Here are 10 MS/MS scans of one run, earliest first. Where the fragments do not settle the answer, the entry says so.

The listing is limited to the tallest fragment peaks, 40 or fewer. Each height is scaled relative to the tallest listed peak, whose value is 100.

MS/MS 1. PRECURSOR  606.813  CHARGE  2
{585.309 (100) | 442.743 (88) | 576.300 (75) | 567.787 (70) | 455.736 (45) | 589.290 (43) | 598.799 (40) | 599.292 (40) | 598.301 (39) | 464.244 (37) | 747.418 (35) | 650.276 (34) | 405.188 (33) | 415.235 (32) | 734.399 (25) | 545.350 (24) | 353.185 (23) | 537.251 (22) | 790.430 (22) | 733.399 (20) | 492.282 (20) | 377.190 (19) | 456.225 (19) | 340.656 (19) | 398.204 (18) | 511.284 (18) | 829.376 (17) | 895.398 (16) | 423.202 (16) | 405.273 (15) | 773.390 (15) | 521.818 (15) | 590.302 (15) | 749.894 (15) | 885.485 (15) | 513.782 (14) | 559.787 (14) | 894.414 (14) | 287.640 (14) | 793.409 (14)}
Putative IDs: {"EGVHGGMINK(carb)K": "likely", "EGVHGGMINKK(carb)": "long shot"}
Peak labels, assuming the first:
{585.309 (100) none | 442.743 (88) none | 576.300 (75) none | 567.787 (70) none | 455.736 (45) y8-NH3++ | 589.290 (43) none | 598.799 (40) prec-NH3++ isotope | 599.292 (40) none | 598.301 (39) prec-NH3++ | 464.244 (37) y8++ | 747.418 (35) none | 650.276 (34) b7-H2O | 405.188 (33) b4-H2O | 415.235 (32) y3-NH3 | 734.399 (25) none | 545.350 (24) y4 | 353.185 (23) none | 537.251 (22) b6 | 790.430 (22) y7 | 733.399 (20) y6 | 492.282 (20) none | 377.190 (19) none | 456.225 (19) none | 340.656 (19) none | 398.204 (18) none | 511.284 (18) none | 829.376 (17) none | 895.398 (16) b9 | 423.202 (16) b4 | 405.273 (15) none | 773.390 (15) y7-NH3 | 521.818 (15) none | 590.302 (15) none | 749.894 (15) none | 885.485 (15) none | 513.782 (14) y9++ | 559.787 (14) none | 894.414 (14) none | 287.640 (14) none | 793.409 (14) none}

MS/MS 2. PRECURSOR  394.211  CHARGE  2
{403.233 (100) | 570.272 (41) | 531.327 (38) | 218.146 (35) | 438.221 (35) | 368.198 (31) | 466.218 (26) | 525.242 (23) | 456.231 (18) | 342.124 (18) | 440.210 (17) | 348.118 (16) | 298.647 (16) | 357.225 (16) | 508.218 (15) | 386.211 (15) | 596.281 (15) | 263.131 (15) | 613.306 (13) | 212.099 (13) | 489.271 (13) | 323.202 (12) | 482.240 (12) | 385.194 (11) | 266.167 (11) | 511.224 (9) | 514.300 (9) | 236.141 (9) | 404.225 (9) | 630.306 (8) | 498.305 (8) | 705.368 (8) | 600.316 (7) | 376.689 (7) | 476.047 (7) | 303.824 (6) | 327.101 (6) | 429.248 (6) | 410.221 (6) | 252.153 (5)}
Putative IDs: {"C(pyrocam)LKANAK": "long shot"}
Peak labels:
{403.233 (100) y4 | 570.272 (41) b5 | 531.327 (38) y5 | 218.146 (35) y2 | 438.221 (35) b4-H2O | 368.198 (31) none | 466.218 (26) none | 525.242 (23) none | 456.231 (18) b4 | 342.124 (18) none | 440.210 (17) none | 348.118 (16) none | 298.647 (16) none | 357.225 (16) none | 508.218 (15) none | 386.211 (15) y4-NH3 | 596.281 (15) none | 263.131 (15) none | 613.306 (13) none | 212.099 (13) none | 489.271 (13) none | 323.202 (12) none | 482.240 (12) none | 385.194 (11) b3 | 266.167 (11) y5++ | 511.224 (9) none | 514.300 (9) y5-NH3 | 236.141 (9) none | 404.225 (9) none | 630.306 (8) none | 498.305 (8) none | 705.368 (8) none | 600.316 (7) none | 376.689 (7) none | 476.047 (7) none | 303.824 (6) none | 327.101 (6) none | 429.248 (6) none | 410.221 (6) none | 252.153 (5) none}

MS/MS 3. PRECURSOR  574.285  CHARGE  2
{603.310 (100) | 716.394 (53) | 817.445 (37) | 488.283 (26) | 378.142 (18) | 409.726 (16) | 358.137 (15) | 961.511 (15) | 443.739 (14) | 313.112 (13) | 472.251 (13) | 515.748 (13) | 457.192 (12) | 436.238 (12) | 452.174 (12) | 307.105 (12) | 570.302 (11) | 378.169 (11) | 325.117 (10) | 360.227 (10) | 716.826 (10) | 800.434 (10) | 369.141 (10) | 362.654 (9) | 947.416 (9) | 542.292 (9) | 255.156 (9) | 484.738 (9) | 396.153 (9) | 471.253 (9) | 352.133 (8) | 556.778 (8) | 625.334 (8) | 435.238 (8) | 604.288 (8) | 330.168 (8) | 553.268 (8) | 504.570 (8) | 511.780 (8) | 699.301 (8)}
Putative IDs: {"ADGSTIN(deam)QNVK": "near certain"}
Peak labels:
{603.310 (100) y5 | 716.394 (53) y6 | 817.445 (37) y7 | 488.283 (26) y4 | 378.142 (18) none | 409.726 (16) none | 358.137 (15) N(deam)QN internal | 961.511 (15) y9 | 443.739 (14) y8-H2O++ | 313.112 (13) b4-H2O | 472.251 (13) y9-H2O++ | 515.748 (13) none | 457.192 (12) none | 436.238 (12) none | 452.174 (12) none | 307.105 (12) none | 570.302 (11) none | 378.169 (11) none | 325.117 (10) none | 360.227 (10) y3 | 716.826 (10) none | 800.434 (10) none | 369.141 (10) none | 362.654 (9) none | 947.416 (9) none | 542.292 (9) none | 255.156 (9) none | 484.738 (9) none | 396.153 (9) none | 471.253 (9) y4-NH3 | 352.133 (8) none | 556.778 (8) none | 625.334 (8) none | 435.238 (8) none | 604.288 (8) none | 330.168 (8) TIN(deam) internal | 553.268 (8) none | 504.570 (8) none | 511.780 (8) none | 699.301 (8) none}

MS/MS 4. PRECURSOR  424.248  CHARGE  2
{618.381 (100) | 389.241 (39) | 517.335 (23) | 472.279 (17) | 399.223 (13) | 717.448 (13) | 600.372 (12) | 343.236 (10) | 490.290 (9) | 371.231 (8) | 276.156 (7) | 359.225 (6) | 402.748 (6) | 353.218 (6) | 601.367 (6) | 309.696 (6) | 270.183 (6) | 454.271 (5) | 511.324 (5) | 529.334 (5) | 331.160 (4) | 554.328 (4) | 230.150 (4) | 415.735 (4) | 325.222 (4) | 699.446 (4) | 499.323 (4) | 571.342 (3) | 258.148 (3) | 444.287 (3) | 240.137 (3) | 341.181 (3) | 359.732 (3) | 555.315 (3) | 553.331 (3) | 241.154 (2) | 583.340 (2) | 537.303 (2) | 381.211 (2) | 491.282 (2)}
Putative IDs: {"(carb)-SVTKLEK": "very likely"}
Peak labels:
{618.381 (100) y5 | 389.241 (39) y3 | 517.335 (23) y4 | 472.279 (17) TKLE internal | 399.223 (13) none | 717.448 (13) y6 | 600.372 (12) y5-H2O | 343.236 (10) TKL internal | 490.290 (9) none | 371.231 (8) y3-H2O | 276.156 (7) y2 | 359.225 (6) y6++ | 402.748 (6) none | 353.218 (6) none | 601.367 (6) y5-NH3 | 309.696 (6) y5++ | 270.183 (6) none | 454.271 (5) none | 511.324 (5) none | 529.334 (5) none | 331.160 (4) b3 | 554.328 (4) b5-H2O | 230.150 (4) TK internal | 415.735 (4) prec-NH3++ | 325.222 (4) TKL-H2O internal | 699.446 (4) y6-H2O | 499.323 (4) y4-H2O | 571.342 (3) none | 258.148 (3) y2-H2O | 444.287 (3) none | 240.137 (3) none | 341.181 (3) none | 359.732 (3) none | 555.315 (3) b5-NH3 | 553.331 (3) none | 241.154 (2) none | 583.340 (2) none | 537.303 (2) none | 381.211 (2) none | 491.282 (2) none}

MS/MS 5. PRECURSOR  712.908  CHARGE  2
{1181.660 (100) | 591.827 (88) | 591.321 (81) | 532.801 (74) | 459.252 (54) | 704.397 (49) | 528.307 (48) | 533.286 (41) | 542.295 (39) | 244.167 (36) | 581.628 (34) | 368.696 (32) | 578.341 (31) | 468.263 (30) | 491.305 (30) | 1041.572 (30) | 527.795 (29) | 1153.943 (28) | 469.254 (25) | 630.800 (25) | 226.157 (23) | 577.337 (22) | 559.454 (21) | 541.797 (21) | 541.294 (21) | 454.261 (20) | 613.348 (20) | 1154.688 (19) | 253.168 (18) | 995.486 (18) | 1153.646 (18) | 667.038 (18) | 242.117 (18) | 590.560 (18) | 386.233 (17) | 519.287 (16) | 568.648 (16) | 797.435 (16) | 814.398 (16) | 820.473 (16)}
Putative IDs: unidentified

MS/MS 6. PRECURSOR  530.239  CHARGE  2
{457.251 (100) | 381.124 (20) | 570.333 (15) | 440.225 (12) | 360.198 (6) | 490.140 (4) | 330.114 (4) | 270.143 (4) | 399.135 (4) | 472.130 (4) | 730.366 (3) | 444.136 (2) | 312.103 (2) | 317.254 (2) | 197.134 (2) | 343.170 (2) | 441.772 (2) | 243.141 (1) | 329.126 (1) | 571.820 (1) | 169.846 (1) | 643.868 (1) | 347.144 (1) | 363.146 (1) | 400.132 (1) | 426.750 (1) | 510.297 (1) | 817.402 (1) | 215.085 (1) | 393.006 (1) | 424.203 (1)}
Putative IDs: {"C(pyrocam)VSC(cam)LPGQR": "likely"}
Peak labels:
{457.251 (100) y4 | 381.124 (20) none | 570.333 (15) y5 | 440.225 (12) y4-NH3 | 360.198 (6) y3 | 490.140 (4) b4 | 330.114 (4) b3 | 270.143 (4) none | 399.135 (4) none | 472.130 (4) b4-H2O | 730.366 (3) y6 | 444.136 (2) none | 312.103 (2) b3-H2O | 317.254 (2) none | 197.134 (2) none | 343.170 (2) y3-NH3 | 441.772 (2) none | 243.141 (1) none | 329.126 (1) none | 571.820 (1) none | 169.846 (1) none | 643.868 (1) none | 347.144 (1) none | 363.146 (1) none | 400.132 (1) none | 426.750 (1) none | 510.297 (1) none | 817.402 (1) y7 | 215.085 (1) a2 | 393.006 (1) none | 424.203 (1) none}

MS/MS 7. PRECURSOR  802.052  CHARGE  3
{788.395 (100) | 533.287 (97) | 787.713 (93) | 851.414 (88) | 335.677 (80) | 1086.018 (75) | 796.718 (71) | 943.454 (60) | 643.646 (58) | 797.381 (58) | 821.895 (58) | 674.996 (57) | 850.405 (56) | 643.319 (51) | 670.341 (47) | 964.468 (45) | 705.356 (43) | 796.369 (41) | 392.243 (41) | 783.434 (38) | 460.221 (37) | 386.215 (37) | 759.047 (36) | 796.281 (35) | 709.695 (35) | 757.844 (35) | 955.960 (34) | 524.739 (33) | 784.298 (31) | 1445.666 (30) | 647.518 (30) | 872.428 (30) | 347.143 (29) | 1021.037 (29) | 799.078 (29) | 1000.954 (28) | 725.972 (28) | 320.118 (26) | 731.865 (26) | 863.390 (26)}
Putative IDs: {"(carb)-SFSLNLGKDDNNLC(cam)LHFNPR": "toss-up"}
Peak labels:
{788.395 (100) none | 533.287 (97) y4 | 787.713 (93) none | 851.414 (88) none | 335.677 (80) y5++ | 1086.018 (75) none | 796.718 (71) none | 943.454 (60) y7 | 643.646 (58) none | 797.381 (58) none | 821.895 (58) y13++ | 674.996 (57) none | 850.405 (56) y14++ | 643.319 (51) none | 670.341 (47) y5 | 964.468 (45) none | 705.356 (43) b6 | 796.369 (41) prec-NH3+++ | 392.243 (41) none | 783.434 (38) y6 | 460.221 (37) b4-H2O | 386.215 (37) y3 | 759.047 (36) none | 796.281 (35) none | 709.695 (35) none | 757.844 (35) y12++ | 955.960 (34) none | 524.739 (33) none | 784.298 (31) none | 1445.666 (30) none | 647.518 (30) none | 872.428 (30) none | 347.143 (29) none | 1021.037 (29) none | 799.078 (29) none | 1000.954 (28) b17-H2O++ | 725.972 (28) none | 320.118 (26) none | 731.865 (26) none | 863.390 (26) none}

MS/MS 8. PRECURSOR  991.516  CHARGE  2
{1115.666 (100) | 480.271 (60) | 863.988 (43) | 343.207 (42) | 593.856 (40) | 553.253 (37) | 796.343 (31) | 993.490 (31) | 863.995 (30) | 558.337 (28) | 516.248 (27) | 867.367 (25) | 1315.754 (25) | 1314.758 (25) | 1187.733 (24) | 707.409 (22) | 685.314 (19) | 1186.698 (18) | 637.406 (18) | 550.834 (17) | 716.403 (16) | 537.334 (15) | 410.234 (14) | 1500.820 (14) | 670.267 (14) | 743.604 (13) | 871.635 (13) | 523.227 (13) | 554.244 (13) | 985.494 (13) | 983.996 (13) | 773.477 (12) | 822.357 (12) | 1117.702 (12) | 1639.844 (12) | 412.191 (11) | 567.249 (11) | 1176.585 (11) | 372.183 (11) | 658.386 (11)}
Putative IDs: {"C(cam)LPQ(-nh3)ADQAPLVVQVHPAR": "likely"}
Peak labels:
{1115.666 (100) y10 | 480.271 (60) y4 | 863.988 (43) none | 343.207 (42) y3 | 593.856 (40) y11++ | 553.253 (37) b5 | 796.343 (31) b7 | 993.490 (31) none | 863.995 (30) none | 558.337 (28) y10++ | 516.248 (27) none | 867.367 (25) b8 | 1315.754 (25) y12 isotope | 1314.758 (25) y12 | 1187.733 (24) none | 707.409 (22) y6 | 685.314 (19) none | 1186.698 (18) y11 | 637.406 (18) none | 550.834 (17) none | 716.403 (16) none | 537.334 (15) none | 410.234 (14) none | 1500.820 (14) y14 | 670.267 (14) none | 743.604 (13) none | 871.635 (13) none | 523.227 (13) none | 554.244 (13) none | 985.494 (13) none | 983.996 (13) none | 773.477 (12) none | 822.357 (12) none | 1117.702 (12) none | 1639.844 (12) b15 | 412.191 (11) none | 567.249 (11) none | 1176.585 (11) b11 | 372.183 (11) none | 658.386 (11) none}

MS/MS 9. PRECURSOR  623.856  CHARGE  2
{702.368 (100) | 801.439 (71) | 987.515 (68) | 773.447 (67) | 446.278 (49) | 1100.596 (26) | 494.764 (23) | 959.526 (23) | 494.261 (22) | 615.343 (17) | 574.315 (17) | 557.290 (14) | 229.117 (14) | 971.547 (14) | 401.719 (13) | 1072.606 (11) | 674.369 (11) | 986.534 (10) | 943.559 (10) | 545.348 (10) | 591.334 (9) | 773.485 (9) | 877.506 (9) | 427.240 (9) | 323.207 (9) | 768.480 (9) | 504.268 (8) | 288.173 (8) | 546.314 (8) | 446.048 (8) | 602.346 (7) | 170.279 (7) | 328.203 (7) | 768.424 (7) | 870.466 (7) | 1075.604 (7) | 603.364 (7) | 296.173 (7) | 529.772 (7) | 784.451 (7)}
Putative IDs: {"(carb)-GRLGFQVWLK": "likely"}
Peak labels:
{702.368 (100) b6 | 801.439 (71) b7 | 987.515 (68) b8 | 773.447 (67) a7 | 446.278 (49) y3 | 1100.596 (26) b9 | 494.764 (23) b8++ isotope | 959.526 (23) a8 | 494.261 (22) b8++ | 615.343 (17) prec-NH3++ | 574.315 (17) b5 | 557.290 (14) b5-NH3 | 229.117 (14) none | 971.547 (14) none | 401.719 (13) none | 1072.606 (11) a9 | 674.369 (11) none | 986.534 (10) none | 943.559 (10) none | 545.348 (10) y4 | 591.334 (9) none | 773.485 (9) none | 877.506 (9) y7 | 427.240 (9) b4 | 323.207 (9) none | 768.480 (9) none | 504.268 (8) none | 288.173 (8) none | 546.314 (8) a5 | 446.048 (8) none | 602.346 (7) none | 170.279 (7) none | 328.203 (7) none | 768.424 (7) none | 870.466 (7) none | 1075.604 (7) none | 603.364 (7) none | 296.173 (7) none | 529.772 (7) none | 784.451 (7) none}

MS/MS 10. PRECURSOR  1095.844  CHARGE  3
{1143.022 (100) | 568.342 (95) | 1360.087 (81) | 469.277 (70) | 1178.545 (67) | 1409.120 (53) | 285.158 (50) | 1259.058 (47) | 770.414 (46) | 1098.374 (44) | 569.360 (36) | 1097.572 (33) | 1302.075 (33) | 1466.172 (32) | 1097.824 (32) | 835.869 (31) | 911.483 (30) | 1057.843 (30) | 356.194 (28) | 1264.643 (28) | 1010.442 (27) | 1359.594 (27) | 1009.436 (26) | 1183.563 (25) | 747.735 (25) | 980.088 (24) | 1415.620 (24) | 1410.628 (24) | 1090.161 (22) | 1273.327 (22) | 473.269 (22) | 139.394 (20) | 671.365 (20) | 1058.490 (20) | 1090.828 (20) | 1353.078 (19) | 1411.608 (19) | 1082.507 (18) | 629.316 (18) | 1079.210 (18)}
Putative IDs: {"(carb)-ALGALVDSC(cam)APGLC(cam)PDWDSWDASKPVNNAR": "toss-up"}
Peak labels:
{1143.022 (100) y20++ | 568.342 (95) b6 | 1360.087 (81) y24++ isotope | 469.277 (70) b5 | 1178.545 (67) y21++ | 1409.120 (53) y25++ | 285.158 (50) b3 | 1259.058 (47) none | 770.414 (46) b8 | 1098.374 (44) none | 569.360 (36) none | 1097.572 (33) none | 1302.075 (33) y23++ | 1466.172 (32) none | 1097.824 (32) none | 835.869 (31) none | 911.483 (30) none | 1057.843 (30) none | 356.194 (28) b4 | 1264.643 (28) none | 1010.442 (27) none | 1359.594 (27) y24++ | 1009.436 (26) y17++ | 1183.563 (25) none | 747.735 (25) none | 980.088 (24) none | 1415.620 (24) none | 1410.628 (24) b14-H2O | 1090.161 (22) prec-NH3+++ | 1273.327 (22) none | 473.269 (22) none | 139.394 (20) none | 671.365 (20) none | 1058.490 (20) none | 1090.828 (20) none | 1353.078 (19) none | 1411.608 (19) none | 1082.507 (18) none | 629.316 (18) y11++ | 1079.210 (18) none}

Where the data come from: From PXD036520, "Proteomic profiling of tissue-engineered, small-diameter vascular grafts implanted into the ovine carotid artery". Organism of origin: Ovis aries. Proteomic profiling of biodegradable small-diameter tissue-engineered vascular grafts explanted from the sheep carotid artery after long-term implantation, to find molecular signatures of graft remodelling or failure. Grafts are compared with intact contralateral carotid arteries from the same animals. Proteolysis: trypsin. Spectra from timsTOF Pro.